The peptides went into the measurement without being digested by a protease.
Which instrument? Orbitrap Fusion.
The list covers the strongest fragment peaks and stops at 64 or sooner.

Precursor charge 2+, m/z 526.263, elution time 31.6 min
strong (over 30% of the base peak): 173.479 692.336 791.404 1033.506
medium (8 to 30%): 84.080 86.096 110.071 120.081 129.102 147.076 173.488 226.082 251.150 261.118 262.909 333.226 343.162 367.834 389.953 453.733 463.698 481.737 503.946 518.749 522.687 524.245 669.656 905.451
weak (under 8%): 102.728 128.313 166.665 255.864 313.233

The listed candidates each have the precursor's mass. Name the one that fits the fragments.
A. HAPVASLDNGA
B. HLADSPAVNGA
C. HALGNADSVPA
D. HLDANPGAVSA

It is B, HLADSPAVNGA. Count of matched b and y ions: 5 for A, 8 for B, 1 for C and 2 for D.

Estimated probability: 0.99
Fragment annotation: 147.076 is y2 | 261.118 is y3 | 251.150 is b2 | 524.245 is b5 | 692.336 is b7 | 791.404 is b8 | 905.451 is b9 | 481.737 is b10^2 | 343.162 is y4-NH3 | 86.096 is imm(L/I) | 110.071 is imm(H)